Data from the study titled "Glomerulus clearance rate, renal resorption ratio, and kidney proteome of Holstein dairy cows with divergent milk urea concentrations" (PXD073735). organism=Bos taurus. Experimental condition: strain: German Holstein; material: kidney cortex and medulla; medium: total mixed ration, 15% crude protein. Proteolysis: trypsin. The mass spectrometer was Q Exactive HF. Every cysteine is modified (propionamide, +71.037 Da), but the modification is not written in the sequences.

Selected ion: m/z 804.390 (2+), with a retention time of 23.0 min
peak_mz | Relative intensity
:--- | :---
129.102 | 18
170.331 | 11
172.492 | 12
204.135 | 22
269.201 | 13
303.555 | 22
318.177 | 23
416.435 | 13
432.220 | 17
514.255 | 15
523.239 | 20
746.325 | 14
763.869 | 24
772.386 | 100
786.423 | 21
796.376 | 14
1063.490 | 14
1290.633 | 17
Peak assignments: {"parent-64^2": 772.386, "y3": 318.177, "y2": 204.135, "b9-18^2": 523.239, "y1-18": 129.102, "y4": 432.220, "b4": 514.255}
Putative peptide: RDEIATM(ox)ETINNGK
Assignment confidence: 90%
Alternative assignments: nothing close
Modifications: oxidation on M7; Molecular formula: C64H110N20O26S; Calculated mass: 1606.7621 Da; Share of listed intensity explained: 55%; Bonds covered: 4 of 13; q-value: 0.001; Order not shown by the fragments: R1-I4, A5-I10, G13-K14